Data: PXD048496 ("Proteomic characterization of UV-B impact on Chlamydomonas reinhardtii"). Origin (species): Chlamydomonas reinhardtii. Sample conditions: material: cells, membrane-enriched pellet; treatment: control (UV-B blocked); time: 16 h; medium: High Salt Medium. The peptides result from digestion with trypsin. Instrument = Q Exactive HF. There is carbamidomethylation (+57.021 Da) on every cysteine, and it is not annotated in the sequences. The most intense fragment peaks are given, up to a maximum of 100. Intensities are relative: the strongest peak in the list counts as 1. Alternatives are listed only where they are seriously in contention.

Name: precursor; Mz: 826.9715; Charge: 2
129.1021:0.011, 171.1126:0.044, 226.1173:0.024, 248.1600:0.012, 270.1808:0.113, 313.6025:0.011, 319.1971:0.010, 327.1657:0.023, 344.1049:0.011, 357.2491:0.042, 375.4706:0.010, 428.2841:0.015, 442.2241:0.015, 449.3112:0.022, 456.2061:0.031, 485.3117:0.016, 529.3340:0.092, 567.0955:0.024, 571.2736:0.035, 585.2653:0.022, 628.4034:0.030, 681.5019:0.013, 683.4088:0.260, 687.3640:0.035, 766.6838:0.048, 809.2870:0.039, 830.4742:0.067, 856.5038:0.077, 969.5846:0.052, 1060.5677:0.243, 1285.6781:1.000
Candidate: PTDKEIIIDVPLATK, 90%
Monoisotopic mass: 1651.9396 Da | Share of listed intensity explained: 16% | Backbone bonds with an ion: 8 of 14 | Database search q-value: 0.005 | Protein match: Photosystem I reaction center subunit III, chloroplastic (PSAF, P12356) | Neutral mass: 1651.928 Da
Interpreted peaks:
  248.1600 y2
  319.1971 y3
  529.3340 y5
  628.4034 y6
  856.5038 y8
  969.5846 y9
  485.3117 y9++
  442.2241 b4
  571.2736 b5
  129.1021 y1-H2O
  171.1126 a2